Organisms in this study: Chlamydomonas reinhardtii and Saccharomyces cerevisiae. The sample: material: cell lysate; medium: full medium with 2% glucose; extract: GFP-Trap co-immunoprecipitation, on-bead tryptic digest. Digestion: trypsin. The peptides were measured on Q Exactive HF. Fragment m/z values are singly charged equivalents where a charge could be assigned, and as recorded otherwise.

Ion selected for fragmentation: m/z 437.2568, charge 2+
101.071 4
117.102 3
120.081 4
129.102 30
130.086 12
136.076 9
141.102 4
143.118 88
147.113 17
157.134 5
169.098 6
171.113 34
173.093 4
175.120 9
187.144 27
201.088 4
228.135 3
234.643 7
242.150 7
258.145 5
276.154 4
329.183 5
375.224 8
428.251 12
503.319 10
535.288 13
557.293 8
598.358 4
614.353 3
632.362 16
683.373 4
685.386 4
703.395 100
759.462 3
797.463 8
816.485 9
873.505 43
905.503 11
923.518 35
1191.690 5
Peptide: GLAEKVEK
Confidence: 99%
Runners-up: none
PTMs: none
Calculated monoisotopic mass: 872.4967 Da
Precursor mass error: +2.6 ppm
Share of listed intensity explained: 71%
Bonds covered: 7 of 7
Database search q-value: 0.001
Protein: Small ribosomal subunit protein eS24A (RPS24A, P0CX31)
Protein positions: 95-102
Protein's organism: Saccharomyces cerevisiae
Measured neutral mass: 872.499 Da
Order not fixed by the main ion series: none
Assigned peaks: [(129.10, "y1-H2O"), (130.09, "y1-NH3"), (143.12, "a2"), (147.11, "y1"), (171.11, "b2"), (173.09, "internal AE-CO"), (201.09, "internal AE"), (242.15, "b3"), (258.15, "y2-H2O"), (276.15, "y2"), (329.18, "internal AEK"), (375.22, "y3"), (428.25, "precursor-H2O++"), (503.32, "y4"), (598.36, "b6"), (614.35, "y5-H2O"), (632.36, "y5"), (685.39, "y6-H2O"), (703.40, "y6"), (816.49, "y7"), (873.51, "precursor")]